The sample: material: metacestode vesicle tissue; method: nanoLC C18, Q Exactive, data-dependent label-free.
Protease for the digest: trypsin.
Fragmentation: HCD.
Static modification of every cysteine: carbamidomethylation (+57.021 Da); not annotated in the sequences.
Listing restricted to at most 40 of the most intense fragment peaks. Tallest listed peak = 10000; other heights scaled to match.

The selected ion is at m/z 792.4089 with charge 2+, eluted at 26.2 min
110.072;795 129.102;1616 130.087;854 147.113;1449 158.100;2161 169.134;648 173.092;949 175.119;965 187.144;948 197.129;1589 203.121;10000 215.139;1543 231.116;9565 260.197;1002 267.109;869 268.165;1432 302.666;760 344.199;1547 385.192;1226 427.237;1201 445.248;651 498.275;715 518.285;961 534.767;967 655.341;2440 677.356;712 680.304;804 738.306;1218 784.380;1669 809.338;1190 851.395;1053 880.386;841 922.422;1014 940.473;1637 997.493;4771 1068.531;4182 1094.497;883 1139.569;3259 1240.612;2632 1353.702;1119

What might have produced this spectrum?
MVLTAAGGVEHEELK
Certainty: 99%

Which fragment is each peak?
110.072 -> imm H, 129.102 -> y1-H2O, 130.087 -> y1-NH3, 147.113 -> y1, 173.092 -> int TA, 187.144 -> int LT-CO, 197.129 -> int LT-H2O, 203.121 -> a2, 215.139 -> int LT, 231.116 -> b2, 260.197 -> y2, 267.109 -> int EH, 344.199 -> b3, 427.237 -> b4-H2O, 445.248 -> b4, 498.275 -> b5-H2O, 518.285 -> y4, 534.767 -> y10++, 655.341 -> y5, 677.356 -> y13++, 784.380 -> y6, 940.473 -> y8, 997.493 -> y9, 1068.531 -> y10, 1139.569 -> y11, 1240.612 -> y12, 1353.702 -> y13

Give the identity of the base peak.
It is a2 at m/z 203.121: the first 2 residues (MV), charge 1+, minus CO.

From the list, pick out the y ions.
y1, y2, y4, y5, y6, y8, y9, y10, y11, y12 and y13.